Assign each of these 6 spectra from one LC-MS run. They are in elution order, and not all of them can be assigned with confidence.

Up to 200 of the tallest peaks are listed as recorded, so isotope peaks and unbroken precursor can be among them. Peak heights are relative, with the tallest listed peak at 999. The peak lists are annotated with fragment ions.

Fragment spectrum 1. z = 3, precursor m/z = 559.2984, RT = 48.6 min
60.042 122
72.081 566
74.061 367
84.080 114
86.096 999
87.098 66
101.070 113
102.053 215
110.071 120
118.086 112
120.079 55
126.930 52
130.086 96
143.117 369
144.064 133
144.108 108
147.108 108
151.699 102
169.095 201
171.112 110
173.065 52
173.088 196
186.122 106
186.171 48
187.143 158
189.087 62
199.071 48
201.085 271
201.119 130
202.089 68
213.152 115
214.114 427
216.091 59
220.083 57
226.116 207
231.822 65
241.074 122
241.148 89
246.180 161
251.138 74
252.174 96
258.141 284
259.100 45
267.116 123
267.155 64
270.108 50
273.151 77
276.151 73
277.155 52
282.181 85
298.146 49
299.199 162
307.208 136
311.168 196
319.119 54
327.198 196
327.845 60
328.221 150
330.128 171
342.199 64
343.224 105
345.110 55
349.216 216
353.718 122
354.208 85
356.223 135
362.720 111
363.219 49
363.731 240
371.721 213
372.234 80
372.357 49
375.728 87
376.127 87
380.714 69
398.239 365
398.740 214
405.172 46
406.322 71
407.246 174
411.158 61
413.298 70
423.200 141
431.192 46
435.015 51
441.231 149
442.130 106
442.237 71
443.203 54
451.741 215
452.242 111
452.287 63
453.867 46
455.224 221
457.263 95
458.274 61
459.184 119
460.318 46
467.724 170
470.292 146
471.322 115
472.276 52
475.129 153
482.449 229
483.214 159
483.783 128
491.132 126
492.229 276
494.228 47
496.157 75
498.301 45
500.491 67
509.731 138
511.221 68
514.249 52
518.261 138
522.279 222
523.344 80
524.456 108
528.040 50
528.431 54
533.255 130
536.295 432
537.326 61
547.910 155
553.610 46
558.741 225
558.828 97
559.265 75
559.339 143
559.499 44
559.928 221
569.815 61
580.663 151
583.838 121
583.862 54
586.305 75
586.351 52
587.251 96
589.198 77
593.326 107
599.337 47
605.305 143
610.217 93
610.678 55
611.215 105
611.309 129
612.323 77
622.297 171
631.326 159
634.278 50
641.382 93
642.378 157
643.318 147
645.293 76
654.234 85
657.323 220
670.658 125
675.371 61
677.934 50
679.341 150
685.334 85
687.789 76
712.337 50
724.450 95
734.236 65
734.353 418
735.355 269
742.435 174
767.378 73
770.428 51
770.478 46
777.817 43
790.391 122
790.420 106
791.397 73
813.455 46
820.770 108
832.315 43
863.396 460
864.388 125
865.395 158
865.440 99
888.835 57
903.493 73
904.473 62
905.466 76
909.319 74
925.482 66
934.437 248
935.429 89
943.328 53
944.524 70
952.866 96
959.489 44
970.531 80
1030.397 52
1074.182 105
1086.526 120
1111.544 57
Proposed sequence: not identified

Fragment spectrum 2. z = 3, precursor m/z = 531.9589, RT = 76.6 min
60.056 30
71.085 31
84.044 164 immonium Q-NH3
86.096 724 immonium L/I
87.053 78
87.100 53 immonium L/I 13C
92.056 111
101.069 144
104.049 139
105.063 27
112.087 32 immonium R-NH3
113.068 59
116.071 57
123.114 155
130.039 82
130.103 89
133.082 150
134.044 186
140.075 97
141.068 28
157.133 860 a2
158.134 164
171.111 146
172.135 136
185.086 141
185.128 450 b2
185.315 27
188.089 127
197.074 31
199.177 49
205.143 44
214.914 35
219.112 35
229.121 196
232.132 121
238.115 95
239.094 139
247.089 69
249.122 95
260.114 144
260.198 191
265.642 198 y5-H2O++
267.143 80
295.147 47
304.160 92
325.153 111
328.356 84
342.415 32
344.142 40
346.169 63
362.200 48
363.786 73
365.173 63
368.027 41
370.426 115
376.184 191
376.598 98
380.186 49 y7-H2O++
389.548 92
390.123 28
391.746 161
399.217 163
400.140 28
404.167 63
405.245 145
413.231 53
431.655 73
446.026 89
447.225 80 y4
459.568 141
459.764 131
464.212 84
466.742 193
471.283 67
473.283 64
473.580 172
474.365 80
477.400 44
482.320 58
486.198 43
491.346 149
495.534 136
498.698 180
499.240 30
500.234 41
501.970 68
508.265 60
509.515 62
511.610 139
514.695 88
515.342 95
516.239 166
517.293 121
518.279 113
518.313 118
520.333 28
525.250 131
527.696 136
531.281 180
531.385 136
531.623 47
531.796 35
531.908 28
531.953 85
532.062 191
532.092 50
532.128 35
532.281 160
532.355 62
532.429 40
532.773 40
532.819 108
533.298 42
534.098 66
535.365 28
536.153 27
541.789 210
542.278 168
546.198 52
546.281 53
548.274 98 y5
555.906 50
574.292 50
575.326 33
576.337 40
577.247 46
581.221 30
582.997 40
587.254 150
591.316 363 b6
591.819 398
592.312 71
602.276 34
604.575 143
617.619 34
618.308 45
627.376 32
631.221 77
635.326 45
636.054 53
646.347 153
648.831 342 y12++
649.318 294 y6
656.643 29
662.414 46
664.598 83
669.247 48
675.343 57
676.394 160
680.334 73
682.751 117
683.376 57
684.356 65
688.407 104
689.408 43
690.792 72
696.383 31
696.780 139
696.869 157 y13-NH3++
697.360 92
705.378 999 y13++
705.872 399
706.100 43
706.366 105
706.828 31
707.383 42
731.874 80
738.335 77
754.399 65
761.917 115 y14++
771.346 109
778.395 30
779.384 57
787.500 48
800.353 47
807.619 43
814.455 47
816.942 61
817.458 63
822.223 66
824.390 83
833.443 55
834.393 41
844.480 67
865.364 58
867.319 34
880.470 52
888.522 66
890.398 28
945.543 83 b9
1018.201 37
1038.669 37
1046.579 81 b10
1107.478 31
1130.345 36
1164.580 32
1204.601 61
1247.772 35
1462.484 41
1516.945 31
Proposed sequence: ALLDVGLIQTTTGNR plus a sodium ion in place of a proton (+21.982 Da), site not determined
Match confidence: fairly high, 90%
Could also be: nothing close

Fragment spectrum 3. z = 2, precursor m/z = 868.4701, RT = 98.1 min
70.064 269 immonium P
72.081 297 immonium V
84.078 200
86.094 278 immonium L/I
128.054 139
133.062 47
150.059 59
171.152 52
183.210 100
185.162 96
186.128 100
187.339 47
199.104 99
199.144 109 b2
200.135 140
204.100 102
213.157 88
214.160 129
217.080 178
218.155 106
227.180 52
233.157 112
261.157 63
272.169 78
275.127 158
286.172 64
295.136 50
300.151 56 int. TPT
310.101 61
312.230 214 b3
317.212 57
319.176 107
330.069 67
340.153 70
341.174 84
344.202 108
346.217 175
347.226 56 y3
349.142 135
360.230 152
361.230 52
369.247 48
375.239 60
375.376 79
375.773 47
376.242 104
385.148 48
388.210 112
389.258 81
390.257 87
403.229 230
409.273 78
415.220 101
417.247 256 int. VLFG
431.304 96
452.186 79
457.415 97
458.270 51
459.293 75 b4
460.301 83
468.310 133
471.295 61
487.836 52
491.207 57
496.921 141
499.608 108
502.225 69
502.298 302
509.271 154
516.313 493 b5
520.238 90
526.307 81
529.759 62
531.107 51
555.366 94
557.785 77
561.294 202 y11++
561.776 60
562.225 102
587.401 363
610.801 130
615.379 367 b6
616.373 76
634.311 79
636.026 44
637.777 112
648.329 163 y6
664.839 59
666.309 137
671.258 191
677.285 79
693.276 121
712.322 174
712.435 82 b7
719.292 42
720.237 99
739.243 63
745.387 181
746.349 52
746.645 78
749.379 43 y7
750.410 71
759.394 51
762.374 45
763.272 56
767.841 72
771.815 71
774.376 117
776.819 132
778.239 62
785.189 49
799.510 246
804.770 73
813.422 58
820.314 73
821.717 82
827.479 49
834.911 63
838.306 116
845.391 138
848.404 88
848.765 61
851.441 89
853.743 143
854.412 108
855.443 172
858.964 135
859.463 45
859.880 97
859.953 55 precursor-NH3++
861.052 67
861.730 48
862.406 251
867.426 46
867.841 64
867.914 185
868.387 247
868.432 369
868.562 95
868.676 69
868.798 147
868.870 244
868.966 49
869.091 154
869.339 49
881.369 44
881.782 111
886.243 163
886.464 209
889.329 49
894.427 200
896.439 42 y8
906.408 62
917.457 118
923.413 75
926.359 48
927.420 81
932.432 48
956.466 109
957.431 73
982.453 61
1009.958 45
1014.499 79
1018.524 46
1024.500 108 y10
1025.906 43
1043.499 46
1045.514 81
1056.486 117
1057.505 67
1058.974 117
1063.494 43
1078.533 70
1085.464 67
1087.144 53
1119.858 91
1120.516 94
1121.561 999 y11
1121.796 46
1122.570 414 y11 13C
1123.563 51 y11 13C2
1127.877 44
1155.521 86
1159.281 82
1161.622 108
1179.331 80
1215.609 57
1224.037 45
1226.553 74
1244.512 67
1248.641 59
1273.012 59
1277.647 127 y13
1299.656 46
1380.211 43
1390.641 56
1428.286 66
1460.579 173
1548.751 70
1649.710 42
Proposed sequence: VVLFGVPGAFTPTCSLK
Match confidence: low, 55%
Could also be: anything else [low, 45%]

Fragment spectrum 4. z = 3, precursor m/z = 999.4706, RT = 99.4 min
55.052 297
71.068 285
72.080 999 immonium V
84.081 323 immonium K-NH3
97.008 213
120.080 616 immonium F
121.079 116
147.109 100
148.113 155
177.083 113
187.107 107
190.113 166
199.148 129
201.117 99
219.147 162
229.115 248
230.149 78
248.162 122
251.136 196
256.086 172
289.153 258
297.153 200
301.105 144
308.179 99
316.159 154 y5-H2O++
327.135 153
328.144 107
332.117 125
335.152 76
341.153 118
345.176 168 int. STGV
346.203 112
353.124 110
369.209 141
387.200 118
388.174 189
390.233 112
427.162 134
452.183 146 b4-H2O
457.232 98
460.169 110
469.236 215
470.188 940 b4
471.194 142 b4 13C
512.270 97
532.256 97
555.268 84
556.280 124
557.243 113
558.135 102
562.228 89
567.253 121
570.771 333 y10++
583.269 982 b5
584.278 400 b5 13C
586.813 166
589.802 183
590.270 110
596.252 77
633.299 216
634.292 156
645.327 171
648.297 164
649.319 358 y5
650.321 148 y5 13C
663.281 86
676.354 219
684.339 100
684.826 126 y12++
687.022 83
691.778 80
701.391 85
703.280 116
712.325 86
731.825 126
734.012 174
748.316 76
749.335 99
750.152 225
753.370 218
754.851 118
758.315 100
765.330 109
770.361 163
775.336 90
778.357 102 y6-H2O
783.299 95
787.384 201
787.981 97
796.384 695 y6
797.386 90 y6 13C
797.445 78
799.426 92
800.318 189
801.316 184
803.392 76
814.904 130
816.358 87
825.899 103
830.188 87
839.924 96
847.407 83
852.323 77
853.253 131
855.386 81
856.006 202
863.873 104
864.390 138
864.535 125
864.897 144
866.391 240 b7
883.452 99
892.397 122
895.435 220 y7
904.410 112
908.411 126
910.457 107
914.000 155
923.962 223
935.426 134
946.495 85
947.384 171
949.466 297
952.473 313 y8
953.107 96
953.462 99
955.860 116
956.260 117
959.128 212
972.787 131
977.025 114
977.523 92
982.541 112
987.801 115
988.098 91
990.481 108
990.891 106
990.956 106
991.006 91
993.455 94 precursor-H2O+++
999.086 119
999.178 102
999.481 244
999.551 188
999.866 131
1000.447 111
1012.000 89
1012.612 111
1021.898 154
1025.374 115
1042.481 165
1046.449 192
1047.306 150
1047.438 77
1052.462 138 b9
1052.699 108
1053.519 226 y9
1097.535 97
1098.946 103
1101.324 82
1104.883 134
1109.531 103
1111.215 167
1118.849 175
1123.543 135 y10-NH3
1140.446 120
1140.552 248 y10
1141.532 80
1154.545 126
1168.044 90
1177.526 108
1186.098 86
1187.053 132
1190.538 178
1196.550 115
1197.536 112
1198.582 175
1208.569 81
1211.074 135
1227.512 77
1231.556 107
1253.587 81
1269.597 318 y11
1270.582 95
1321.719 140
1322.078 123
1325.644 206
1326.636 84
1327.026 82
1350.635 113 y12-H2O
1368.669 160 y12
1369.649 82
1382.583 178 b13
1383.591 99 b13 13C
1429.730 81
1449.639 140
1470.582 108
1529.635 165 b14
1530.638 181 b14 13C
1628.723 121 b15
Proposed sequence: NPEEIPWGESGADFVVESTGVFTDK[Carbamyl]DK
Match confidence: medium, 70%
Could also be: NPEEIPWGESGADFVVESTGVFTDKDK[Carbamyl] [very low, 20%]

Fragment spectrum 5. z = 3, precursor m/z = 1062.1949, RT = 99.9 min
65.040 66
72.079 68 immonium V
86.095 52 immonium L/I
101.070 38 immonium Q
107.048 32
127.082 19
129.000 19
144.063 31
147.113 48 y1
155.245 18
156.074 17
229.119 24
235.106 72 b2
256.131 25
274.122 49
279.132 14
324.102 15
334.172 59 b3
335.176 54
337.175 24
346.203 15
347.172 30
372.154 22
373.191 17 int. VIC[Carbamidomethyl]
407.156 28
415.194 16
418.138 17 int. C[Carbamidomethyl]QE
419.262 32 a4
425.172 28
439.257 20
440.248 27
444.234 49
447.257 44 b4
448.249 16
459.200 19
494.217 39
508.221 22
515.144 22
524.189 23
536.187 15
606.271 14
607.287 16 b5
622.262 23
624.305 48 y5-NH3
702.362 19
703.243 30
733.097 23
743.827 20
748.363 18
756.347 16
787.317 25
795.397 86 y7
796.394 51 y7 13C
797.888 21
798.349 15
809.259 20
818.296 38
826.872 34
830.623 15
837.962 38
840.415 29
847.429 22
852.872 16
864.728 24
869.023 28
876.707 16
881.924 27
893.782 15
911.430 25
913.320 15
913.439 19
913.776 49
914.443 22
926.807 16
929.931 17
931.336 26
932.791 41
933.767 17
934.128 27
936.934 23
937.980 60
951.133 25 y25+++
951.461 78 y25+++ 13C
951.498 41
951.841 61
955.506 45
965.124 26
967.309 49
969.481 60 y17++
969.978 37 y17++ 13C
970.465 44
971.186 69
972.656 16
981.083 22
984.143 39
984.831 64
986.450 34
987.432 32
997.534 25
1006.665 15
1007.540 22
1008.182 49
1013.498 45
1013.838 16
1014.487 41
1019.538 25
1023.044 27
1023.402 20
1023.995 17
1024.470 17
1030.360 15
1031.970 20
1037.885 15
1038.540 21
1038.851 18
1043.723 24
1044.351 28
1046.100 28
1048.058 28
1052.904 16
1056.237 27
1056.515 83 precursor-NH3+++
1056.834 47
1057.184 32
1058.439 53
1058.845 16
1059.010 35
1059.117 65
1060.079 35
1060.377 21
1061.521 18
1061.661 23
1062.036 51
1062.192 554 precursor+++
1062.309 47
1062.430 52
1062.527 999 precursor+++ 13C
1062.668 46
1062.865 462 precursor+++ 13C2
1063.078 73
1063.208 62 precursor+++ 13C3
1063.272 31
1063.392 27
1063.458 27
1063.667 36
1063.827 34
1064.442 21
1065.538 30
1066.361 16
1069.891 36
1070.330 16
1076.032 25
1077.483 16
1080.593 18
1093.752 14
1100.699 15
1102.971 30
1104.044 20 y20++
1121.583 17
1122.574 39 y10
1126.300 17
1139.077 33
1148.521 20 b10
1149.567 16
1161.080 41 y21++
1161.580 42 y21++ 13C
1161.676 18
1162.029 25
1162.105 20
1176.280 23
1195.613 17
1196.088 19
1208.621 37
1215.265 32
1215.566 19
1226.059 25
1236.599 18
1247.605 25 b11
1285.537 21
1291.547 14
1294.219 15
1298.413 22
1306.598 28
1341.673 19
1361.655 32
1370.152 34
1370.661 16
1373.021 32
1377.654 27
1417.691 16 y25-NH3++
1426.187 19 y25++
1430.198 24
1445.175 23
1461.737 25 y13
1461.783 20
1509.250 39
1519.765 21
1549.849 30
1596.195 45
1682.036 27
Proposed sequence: YAVIC[Carbamidomethyl]QENGLVPIVEPEILVDGPHDIEK and a potassium ion in place of a proton (+37.956 Da), position not fixed by the fragments
Match confidence: low, 40%
Could also be: anything else [low, 60%]

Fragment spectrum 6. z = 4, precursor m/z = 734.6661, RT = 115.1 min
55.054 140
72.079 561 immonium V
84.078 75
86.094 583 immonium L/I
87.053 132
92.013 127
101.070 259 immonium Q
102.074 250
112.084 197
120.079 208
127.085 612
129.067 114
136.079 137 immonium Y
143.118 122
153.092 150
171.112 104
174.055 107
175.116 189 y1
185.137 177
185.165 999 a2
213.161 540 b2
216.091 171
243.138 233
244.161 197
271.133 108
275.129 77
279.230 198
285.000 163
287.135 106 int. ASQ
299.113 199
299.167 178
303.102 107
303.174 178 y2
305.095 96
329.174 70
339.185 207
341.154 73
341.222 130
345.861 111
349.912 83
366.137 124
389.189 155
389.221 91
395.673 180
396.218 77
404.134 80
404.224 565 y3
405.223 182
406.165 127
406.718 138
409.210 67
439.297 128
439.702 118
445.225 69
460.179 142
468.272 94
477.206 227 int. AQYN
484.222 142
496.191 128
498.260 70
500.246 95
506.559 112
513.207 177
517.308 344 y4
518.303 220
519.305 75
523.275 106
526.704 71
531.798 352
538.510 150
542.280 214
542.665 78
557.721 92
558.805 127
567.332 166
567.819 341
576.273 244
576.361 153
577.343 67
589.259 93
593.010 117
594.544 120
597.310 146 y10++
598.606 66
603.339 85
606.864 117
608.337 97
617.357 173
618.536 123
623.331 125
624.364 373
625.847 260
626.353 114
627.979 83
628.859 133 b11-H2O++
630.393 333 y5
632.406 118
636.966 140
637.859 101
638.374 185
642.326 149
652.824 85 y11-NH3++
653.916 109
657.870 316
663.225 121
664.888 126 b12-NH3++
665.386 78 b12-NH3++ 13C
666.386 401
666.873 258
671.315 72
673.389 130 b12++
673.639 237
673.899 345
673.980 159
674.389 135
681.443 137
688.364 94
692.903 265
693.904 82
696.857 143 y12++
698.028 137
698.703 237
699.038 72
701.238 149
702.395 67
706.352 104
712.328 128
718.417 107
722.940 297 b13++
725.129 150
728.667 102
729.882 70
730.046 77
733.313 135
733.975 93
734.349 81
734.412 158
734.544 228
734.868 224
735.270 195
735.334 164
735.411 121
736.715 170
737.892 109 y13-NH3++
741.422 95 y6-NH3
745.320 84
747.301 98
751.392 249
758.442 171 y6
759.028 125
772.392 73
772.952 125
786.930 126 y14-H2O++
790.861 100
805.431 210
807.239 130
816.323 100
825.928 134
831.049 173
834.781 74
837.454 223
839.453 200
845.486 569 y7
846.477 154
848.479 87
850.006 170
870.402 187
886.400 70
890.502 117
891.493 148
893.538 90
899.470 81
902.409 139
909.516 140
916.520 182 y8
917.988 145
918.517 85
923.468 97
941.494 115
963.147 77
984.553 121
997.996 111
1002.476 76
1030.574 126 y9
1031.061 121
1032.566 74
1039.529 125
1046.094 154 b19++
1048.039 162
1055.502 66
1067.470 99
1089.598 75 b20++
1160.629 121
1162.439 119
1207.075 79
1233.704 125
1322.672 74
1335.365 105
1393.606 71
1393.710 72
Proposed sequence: VLPSIIHETLK[Carbamyl]AVVAQYNASQLITQR
Match confidence: medium, 80%
Could also be: anything else [very low, 20%]

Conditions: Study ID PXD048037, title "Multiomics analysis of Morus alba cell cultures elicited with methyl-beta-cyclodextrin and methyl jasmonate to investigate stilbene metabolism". Sample species: Morus alba. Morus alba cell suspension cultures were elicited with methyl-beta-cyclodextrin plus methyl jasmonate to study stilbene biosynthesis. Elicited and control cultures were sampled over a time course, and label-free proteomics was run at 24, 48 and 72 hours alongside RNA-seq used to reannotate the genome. Sample conditions: material: suspension culture cells; extract: total protein, phenol extraction, tryptic digest. The protein sample was treated with trypsin for digestion. Mass spectrometer: 6550 iFunnel Q-TOF LC/MS. Fragmentation method: CID.